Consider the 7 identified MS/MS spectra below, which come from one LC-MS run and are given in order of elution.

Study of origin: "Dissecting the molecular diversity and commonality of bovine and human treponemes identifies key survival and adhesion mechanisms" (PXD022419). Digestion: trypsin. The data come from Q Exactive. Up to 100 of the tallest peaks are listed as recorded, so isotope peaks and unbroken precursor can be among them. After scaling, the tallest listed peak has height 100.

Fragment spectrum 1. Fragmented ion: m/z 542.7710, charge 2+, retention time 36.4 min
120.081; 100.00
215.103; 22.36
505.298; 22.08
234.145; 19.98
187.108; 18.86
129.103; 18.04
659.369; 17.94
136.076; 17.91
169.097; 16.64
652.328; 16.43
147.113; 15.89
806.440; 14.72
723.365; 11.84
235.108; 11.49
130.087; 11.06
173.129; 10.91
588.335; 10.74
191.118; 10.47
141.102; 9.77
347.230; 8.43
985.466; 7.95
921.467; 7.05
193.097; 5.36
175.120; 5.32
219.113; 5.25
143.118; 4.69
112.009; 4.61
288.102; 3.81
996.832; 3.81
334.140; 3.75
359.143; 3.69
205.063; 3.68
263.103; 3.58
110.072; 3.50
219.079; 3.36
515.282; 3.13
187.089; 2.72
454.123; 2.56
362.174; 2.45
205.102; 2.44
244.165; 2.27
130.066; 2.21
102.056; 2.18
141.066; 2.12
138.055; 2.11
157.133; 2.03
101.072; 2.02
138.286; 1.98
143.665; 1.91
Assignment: VDFAM(+15.99)GTLSK 0.99
Matched intensity: 75%
Backbone bonds with an ion: 8 of 9
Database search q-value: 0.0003
Protein match: 8-amino-7-ketopelargonate synthase (TPE_1885, S6A8S9)
Marked peaks:
147.113: y1
234.145: y2
347.230: y3
505.298: y5
652.328: y6
723.365: y7
985.466: y9
215.103: b2
362.174: b3
129.103: y1-H2O
130.087: y1-NH3
588.335: y6-CH4SO
659.369: y7-CH4SO
806.440: y8-CH4SO
921.467: y9-CH4SO
187.108: a2
191.118: internal FA-CO
205.063: internal M(+15.99)G
219.079: internal AM(+15.99)
219.113: internal FA
235.108: internal DF-CO
263.103: internal DF
334.140: internal DFA
120.081: immonium F

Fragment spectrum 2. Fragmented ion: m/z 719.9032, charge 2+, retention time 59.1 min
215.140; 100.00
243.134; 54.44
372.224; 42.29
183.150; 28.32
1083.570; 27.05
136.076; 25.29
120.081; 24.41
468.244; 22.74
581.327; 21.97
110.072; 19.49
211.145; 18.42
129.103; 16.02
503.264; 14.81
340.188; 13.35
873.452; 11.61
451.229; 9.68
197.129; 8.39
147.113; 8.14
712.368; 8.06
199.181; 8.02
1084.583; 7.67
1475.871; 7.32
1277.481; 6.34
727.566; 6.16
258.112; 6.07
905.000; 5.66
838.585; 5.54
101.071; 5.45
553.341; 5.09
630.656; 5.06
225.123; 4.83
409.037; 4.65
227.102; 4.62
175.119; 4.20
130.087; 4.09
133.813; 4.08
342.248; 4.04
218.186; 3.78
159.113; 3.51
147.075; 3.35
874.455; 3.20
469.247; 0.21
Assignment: EIIPIEQLMPQK 0.99
Matched intensity: 64%
Backbone bonds with an ion: 5 of 11
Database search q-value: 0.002
Protein match: Lon protease (lon, S5ZQV9)
Marked peaks:
147.113: y1
372.224: y3
503.264: y4
873.452: y7
243.134: b2
129.103: y1-H2O
130.087: y1-NH3
225.123: b2-H2O
215.140: a2
183.150: internal IP-CO
211.145: internal IP
340.188: internal PIE
468.244: internal PIEQ
581.327: internal PIEQL
712.368: internal PIEQLM
101.071: immonium Q
469.247: internal PIEQ 13C
874.455: y7 13C

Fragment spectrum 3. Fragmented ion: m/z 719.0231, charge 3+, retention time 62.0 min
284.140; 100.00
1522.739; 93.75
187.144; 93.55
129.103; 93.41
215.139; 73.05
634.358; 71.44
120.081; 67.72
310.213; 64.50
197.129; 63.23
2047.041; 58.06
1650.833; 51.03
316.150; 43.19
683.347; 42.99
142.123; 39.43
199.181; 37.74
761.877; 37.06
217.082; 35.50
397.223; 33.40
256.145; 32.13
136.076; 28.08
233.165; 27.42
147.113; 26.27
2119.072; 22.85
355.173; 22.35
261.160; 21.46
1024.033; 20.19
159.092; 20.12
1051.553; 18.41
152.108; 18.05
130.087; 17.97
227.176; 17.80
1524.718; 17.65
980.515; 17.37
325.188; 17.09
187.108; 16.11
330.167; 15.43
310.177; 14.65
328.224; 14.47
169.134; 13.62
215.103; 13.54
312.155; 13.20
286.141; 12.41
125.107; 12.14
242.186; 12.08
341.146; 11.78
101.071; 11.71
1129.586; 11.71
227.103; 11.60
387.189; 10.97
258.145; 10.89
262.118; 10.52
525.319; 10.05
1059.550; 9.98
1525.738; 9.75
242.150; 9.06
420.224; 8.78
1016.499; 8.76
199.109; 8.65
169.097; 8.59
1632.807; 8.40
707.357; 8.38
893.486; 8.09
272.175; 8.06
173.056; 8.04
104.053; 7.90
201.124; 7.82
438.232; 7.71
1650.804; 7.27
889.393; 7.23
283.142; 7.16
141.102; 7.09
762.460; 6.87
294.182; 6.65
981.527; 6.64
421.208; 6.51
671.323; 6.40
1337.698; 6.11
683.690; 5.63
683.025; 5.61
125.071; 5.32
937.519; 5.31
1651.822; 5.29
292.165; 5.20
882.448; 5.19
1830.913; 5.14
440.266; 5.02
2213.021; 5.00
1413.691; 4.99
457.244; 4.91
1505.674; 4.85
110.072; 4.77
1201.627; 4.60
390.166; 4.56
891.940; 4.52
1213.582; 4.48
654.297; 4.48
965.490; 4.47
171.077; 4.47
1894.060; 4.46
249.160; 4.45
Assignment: DGISPANYHALSVFPEYFK 0.90
Matched intensity: 18%
Backbone bonds with an ion: 10 of 18
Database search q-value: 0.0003
Protein match: LOR/SDH bifunctional protein (TPE_0505, S6A2V6)
Marked peaks:
147.113: y1
294.182: y2
457.244: y3
683.347: y5
1016.499: y8
1129.586: y9
1337.698: y11
891.940: y15^2
173.056: b2
286.141: b3
129.103: y1-H2O
130.087: y1-NH3
258.145: a3
110.072: immonium H
120.081: immonium F
136.076: immonium Y
Probable second peptide in the scan: LTLLTDVAPWIKPENMASMKPVQYK, 4+, precursor 719.14. Ions: b2 215.139, y2 310.177, b3 328.224, y3 438.232, y5 634.358, y13 1522.739, y14 1650.833

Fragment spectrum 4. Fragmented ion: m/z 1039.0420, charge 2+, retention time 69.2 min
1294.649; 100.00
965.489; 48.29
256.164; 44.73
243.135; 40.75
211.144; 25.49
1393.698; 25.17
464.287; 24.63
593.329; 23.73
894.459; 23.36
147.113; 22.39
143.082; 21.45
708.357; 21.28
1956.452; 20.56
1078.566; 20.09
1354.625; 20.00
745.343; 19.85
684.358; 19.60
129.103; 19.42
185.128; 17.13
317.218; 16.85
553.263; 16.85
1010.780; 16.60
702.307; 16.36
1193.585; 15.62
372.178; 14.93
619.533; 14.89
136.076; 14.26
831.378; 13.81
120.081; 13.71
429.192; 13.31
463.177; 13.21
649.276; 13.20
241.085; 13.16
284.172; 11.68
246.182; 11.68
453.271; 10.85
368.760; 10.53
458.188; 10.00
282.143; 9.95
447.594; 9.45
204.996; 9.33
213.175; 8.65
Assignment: AALEEGLVTDIASVDEFAVK 0.99
Matched intensity: 66%
Backbone bonds with an ion: 14 of 19
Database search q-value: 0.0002
Protein match: Signal peptide peptidase SppA (sppA, S5ZZ90)
Marked peaks:
147.113: y1
246.182: y2
317.218: y3
464.287: y4
593.329: y5
708.357: y6
894.459: y8
965.489: y9
1078.566: y10
1193.585: y11
1294.649: y12
1393.698: y13
143.082: b2
256.164: b3
684.358: b7
129.103: y1-H2O
553.263: b6-H2O
185.128: internal AL
243.135: internal LE
372.178: internal LEE
120.081: immonium F

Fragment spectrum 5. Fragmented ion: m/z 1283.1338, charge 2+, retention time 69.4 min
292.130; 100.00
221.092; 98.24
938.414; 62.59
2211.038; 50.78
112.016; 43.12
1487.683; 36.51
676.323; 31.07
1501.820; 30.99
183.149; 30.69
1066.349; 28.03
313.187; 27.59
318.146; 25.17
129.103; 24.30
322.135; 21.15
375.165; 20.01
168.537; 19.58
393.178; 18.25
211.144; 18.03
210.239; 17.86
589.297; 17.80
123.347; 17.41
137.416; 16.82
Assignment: YGALATPIYQTSTFIFDSAEQGGK 0.90
Matched intensity: 64%
Backbone bonds with an ion: 6 of 23
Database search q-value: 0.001
Protein match: L-methionine gamma-lyase (megL, S5ZP67)
Marked peaks:
589.297: y6
676.323: y7
938.414: y9
1487.683: y14
221.092: b2
292.130: b3
129.103: y1-H2O
183.149: internal PI-CO
211.144: internal PI
313.187: internal GALA
375.165: internal YQT-H2O
393.178: internal YQT

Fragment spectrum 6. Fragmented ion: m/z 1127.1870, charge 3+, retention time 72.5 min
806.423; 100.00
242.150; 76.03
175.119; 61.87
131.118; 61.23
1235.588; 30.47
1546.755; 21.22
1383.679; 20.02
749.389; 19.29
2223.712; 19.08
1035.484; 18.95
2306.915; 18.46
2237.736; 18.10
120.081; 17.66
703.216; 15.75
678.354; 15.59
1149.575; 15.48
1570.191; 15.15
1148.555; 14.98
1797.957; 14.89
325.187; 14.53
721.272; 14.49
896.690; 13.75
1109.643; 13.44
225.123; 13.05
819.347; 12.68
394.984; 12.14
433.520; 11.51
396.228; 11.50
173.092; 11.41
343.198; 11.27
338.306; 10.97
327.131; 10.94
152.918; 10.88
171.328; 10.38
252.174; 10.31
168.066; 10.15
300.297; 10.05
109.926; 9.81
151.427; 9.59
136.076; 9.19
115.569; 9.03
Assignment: IQTAAGTADIMSHTFEC(+57.02)YFSLNDGAFLQDR 0.90
Matched intensity: 52%
Backbone bonds with an ion: 9 of 29
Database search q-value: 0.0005
Protein match: Iron-containing alcohol dehydrogenase (TPE_1963, S5ZP92)
Marked peaks:
175.119: y1
678.354: y5
749.389: y6
806.423: y7
1035.484: y9
1148.555: y10
1235.588: y11
242.150: b2
343.198: b3
225.123: b2-NH3
325.187: b3-H2O
396.228: b4-H2O
173.092: internal TA
120.081: immonium F
136.076: immonium Y

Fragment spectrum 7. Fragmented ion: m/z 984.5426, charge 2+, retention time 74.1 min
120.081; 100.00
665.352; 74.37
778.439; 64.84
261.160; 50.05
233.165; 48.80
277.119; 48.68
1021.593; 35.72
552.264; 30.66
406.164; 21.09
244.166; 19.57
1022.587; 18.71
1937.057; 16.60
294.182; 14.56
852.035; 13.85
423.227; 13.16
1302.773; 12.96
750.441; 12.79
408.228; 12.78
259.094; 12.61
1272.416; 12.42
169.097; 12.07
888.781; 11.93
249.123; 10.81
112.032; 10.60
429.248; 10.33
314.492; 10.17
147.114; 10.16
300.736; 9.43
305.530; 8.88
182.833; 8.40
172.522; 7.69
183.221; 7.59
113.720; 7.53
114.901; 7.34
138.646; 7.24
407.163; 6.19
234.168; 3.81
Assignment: FLFEEPAIPPVEEIIPK 0.90
Matched intensity: 58%
Backbone bonds with an ion: 6 of 16
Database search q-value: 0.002
Protein match: Glutamate--tRNA ligase (gltX, S5ZYS3)
Marked peaks:
147.114: y1
244.166: y2
1021.593: y9
1302.773: y12
261.160: b2
408.228: b3
233.165: a2
294.182: internal PPV
406.164: internal FEE
423.227: internal PPVE
552.264: internal PPVEE
665.352: internal PPVEEI
120.081: immonium F
234.168: a2 13C
407.163: internal FEE 13C